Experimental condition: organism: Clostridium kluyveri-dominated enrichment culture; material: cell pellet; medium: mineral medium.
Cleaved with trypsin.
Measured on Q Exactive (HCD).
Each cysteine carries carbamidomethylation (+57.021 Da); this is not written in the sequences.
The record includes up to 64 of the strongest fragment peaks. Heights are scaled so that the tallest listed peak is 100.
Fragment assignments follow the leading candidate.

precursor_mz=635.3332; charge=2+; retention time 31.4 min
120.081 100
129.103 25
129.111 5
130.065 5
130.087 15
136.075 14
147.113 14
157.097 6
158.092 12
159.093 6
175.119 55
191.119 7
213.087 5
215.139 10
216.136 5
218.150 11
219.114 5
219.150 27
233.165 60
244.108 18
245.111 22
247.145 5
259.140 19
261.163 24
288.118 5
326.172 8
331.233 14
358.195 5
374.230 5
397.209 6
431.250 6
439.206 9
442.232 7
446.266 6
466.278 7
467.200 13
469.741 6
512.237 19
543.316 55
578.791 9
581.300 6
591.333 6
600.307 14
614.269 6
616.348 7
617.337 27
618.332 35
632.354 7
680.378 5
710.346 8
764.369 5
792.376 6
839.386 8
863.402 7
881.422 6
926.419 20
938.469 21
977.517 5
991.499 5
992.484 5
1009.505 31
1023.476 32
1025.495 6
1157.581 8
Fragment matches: y1 +K (147.113), y2 +A (218.150), y3 +L (331.233), y5 +PD (543.316), y6 +H (680.378), y9 +GNS (938.469), y9^2 (469.741), y10 +A (1009.505), y11^2 +F (578.791), b2 +IF (261.163), y1-H2O (129.103), y1-NH3 (130.087), y10-H2O (991.499), y10-NH3 (992.484), a2 (233.165), FA-CO internal (191.119), PD internal (213.087), FA internal (219.114), PDL internal (326.172), PDLA internal (397.209), immonium F (120.081)
Best candidate: IFAGNSHPDLAK, 99%
Mods: none
Matched intensity: 46%
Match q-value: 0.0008
Measured neutral mass: 1268.652 Da
Order not shown by the fragments: G4-S6, P8-D9